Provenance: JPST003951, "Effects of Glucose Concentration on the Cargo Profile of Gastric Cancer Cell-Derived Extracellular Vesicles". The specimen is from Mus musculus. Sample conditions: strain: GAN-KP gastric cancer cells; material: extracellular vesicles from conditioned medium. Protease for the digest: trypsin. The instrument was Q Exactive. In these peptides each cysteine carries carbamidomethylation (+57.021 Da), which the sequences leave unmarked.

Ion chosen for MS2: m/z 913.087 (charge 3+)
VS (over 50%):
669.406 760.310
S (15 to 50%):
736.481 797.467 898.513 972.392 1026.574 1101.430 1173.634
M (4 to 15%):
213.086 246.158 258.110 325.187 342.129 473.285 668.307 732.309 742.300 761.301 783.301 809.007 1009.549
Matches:
#1 ERECGQPDEWNYFQTQPVQVAR 0.90
Calculated mass: 2736.2351 Da; Intensity explained: 85%; Bond coverage: 10 of 21; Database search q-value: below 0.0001; Neutral mass: 2736.239 Da
Peak identities:
213.086	int(PD)
246.158	y2
325.187	int(QPV)
342.129	int(PDE)
473.285	y4
669.406	y6
732.309	a6
742.300	b6-H2O
760.310	b6
797.467	y7
898.513	y8
972.392	b8
1009.549	y9-NH3
1026.574	y9
1101.430	b9
1173.634	y10